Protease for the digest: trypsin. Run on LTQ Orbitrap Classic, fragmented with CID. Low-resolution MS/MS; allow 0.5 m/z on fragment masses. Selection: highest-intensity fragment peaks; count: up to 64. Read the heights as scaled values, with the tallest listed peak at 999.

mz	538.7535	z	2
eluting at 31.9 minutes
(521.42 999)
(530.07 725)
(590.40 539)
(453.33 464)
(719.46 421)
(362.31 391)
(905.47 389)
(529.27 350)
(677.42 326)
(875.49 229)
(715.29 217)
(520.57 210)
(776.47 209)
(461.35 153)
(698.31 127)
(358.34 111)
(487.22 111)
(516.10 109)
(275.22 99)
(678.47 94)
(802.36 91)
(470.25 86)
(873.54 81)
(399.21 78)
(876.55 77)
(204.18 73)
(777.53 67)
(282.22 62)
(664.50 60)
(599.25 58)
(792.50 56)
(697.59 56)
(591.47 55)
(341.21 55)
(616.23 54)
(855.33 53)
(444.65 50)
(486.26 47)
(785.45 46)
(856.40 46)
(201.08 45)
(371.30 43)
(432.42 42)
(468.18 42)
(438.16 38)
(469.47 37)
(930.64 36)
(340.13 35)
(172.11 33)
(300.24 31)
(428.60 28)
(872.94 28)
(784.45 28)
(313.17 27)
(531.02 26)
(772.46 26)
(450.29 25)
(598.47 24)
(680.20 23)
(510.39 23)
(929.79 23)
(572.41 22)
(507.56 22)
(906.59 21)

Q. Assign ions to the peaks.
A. 172.11 [b2]; 204.18 [y2]; 275.22 [y3]; 340.13 [b3-H2O]; 341.21 [b3-NH3]; 358.34 [b3]; 362.31 [y4]; 453.33 [y8^2]; 461.35 [y5]; 470.25 [b4-NH3]; 487.22 [b4]; 510.39 [y9^2]; 530.07 [precursor-H2O^2]; 572.41 [y6-H2O]; 590.40 [y6]; 591.47 [y6+i]; 599.25 [b5-NH3]; 616.23 [b5]; 698.31 [b6-NH3]; 715.29 [b6]; 719.46 [y7]; 784.45 [b7-H2O]; 785.45 [b7-NH3]; 802.36 [b7]; 855.33 [b8-H2O]; 873.54 [b8]; 905.47 [y8]; 906.59 [y8+i]

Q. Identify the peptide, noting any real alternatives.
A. GNWEEVSAGK
Certainty: 0.99

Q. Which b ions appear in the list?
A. b2, b3, b4, b5, b6, b7 and b8.

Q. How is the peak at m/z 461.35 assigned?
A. What appears at m/z 461.35 is y5, namely the last 5 residues (VSAGK), charge 1+.

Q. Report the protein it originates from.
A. Protein of uncharacterized function (DUF2874) (ERS852557_00807, A0A174NNV5), residues 79 to 88; number of other genes with the same peptide: 2.